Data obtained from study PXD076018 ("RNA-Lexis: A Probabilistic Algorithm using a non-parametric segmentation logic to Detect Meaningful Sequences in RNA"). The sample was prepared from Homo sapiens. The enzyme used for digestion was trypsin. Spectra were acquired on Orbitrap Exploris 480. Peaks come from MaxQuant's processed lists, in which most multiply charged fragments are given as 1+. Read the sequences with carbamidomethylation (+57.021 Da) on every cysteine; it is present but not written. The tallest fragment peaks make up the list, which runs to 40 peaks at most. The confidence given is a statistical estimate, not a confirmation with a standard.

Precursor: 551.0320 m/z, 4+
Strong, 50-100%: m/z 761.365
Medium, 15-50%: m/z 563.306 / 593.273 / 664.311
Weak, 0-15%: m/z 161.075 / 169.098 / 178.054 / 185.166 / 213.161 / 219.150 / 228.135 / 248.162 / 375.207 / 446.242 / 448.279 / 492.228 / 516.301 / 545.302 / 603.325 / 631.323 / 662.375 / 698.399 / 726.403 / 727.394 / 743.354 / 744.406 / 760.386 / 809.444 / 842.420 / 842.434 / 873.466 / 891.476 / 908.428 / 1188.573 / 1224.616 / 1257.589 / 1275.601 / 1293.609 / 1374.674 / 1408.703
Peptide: LVSN[Deamidated]HSLHETSSVFVDSLTK
Certainty: likely
Observed mass: 2200.099 Da
Ion assignments: 185.17 [a(2)], 213.16 [b(2)], 248.16 [y(2)], 446.24 [y(8)-NH3++], 448.28 [y(4)], 563.31 [y(5)], 662.38 [y(6)], 809.44 [y(7)], 1188.57 [b(11)-H2O], 1275.60 [b(12)-H2O], 1293.61 [b(12)], 1374.67 [b(13)-H2O]